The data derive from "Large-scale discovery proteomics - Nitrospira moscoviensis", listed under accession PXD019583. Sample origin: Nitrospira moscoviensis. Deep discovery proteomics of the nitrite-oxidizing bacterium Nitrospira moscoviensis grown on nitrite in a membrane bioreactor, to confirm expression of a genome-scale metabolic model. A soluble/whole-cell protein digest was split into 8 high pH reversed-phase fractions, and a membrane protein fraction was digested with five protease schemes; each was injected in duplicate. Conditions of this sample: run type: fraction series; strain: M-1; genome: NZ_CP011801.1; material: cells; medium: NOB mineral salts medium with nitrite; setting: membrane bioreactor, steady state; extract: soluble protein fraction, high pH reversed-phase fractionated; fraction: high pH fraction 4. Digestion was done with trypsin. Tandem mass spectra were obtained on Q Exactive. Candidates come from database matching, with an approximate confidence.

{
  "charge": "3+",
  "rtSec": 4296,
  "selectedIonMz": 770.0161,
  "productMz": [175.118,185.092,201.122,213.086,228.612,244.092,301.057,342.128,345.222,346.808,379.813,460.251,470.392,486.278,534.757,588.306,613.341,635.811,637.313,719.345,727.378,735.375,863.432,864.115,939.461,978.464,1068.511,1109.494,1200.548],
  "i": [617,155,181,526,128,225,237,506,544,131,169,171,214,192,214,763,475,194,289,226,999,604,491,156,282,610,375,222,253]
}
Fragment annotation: 175.118 y1 +R; 345.222 y3 +AV; 460.251 y4 +D; 588.306 y6 +GA; 735.375 y7 +F; 863.432 y8 +Q; 978.464 y9 +D; 1109.494 y10 +M; 613.341 b6; 727.378 b7 +N; 939.461 b9 +PD; 1068.511 b10 +E; 534.757 b10^2; 185.092 int PD-CO; 213.086 int PD; 244.092 int DQ; 342.128 int PDE
Peptide call: SRGNVVNPDEMMDQFGADAVR [near certain, 99%]
Molecular formula: C94H150N30O34S2; Calculated monoisotopic mass: 2307.0372 Da; Mass error: -4.7 ppm; Bonds covered: 12 of 20; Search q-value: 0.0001; From protein: Leucine--tRNA ligase (leuS, A0A0K2GJ43); Location: 589-609; Protein's organism: Nitrospira moscoviensis; Stretches of unproven order: S1-V6, P8-D9, G16-A17, A19-V20